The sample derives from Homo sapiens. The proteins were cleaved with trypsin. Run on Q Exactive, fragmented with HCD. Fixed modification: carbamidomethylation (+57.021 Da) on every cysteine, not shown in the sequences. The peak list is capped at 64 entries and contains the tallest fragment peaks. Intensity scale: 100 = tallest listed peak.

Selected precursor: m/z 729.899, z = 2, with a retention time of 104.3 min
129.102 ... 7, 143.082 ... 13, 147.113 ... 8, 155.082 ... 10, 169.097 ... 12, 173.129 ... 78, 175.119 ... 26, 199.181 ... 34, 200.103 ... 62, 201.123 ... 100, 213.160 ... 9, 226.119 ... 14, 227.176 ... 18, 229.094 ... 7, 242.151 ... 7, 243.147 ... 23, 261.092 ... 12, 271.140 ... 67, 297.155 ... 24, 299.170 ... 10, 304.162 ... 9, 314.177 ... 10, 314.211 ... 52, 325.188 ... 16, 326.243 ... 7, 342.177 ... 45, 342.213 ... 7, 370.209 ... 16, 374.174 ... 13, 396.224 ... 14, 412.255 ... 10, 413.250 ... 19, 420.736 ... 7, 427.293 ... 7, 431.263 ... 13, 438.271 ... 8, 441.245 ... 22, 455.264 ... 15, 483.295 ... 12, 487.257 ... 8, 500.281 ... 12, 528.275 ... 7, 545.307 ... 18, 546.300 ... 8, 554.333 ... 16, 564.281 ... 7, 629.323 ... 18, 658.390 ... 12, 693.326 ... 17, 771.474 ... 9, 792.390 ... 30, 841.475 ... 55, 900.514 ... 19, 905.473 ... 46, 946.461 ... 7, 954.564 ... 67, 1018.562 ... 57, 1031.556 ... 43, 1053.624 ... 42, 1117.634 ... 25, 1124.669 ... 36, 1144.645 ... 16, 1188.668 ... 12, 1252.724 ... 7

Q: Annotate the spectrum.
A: 175.119 = y1+ +R, 304.162 = y2+ +E, 564.281 = y4+ +M[Oxidation]L, 693.326 = y5+ +E, 792.390 = y6+ +V, 905.473 = y7+ +L, 1018.562 = y8+ +L, 1117.634 = y9+ +V, 1188.668 = y10+ +A, 143.082 = b2+ +AA, 200.103 = b3+ +G, 271.140 = b4+ +A, 342.177 = b5+ +A, 441.245 = b6+ +V, 554.333 = b7+ +L, 500.281 = y4-CH4SO+, 629.323 = y5-CH4SO+, 841.475 = y7-CH4SO+, 954.564 = y8-CH4SO+, 1124.669 = y10-CH4SO+, 1252.724 = y12-CH4SO+, 243.147 = a4+, 413.250 = a6+, 242.151 = internal AAV, 299.170 = internal GAAV, 326.243 = internal VLL

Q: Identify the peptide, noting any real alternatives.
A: AAGAAVLLVEM[Oxidation]LER
Match probability: 0.99
Competing matches: nothing close
Likely also present: TVLIMELINNVAK, 2+, precursor 729.43. Ions: 147.113 = y1+, 201.123 = b2+, 427.293 = b4+, 431.263 = y4+, 545.307 = y5+, 658.390 = y6+, 771.474 = y7+, 900.514 = y8+, 1031.556 = y9+, 1144.645 = y10+